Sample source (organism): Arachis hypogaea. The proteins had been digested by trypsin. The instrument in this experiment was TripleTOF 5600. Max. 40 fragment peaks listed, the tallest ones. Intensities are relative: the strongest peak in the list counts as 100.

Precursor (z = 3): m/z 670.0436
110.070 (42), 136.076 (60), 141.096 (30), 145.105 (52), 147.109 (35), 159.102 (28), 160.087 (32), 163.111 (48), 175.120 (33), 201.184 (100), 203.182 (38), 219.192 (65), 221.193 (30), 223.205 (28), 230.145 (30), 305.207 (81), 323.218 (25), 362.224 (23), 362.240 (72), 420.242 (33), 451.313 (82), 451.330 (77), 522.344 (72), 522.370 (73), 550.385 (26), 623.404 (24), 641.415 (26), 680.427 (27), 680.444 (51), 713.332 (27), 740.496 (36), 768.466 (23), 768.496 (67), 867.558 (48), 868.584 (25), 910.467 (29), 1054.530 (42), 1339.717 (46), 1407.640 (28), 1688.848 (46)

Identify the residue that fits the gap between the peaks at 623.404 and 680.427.
Observed 57.023, residue mass 57.021, matched to glycine (G).

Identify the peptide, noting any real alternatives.
* [iTRAQ8plex]-GPPLVVSGSDDGTAK[iTRAQ8plex]: 0.99

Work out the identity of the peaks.
y1 (451.31), b1 (362.24), b5 (768.50), b6 (867.56), y11 (1339.72), y8 (1054.53), a5 (740.50), y6 (910.47), y4 (680.43), y3 (623.40)

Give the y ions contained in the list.
y1, y3, y4, y6, y8 and y11.

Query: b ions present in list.
b1, b5 and b6.

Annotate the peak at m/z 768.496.
The signal at m/z 768.496 is annotated b5: the first 5 residues (GPPLV), charge 1+.

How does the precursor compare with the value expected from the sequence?
Calculated m/z: 670.0439; error: -0.4 ppm.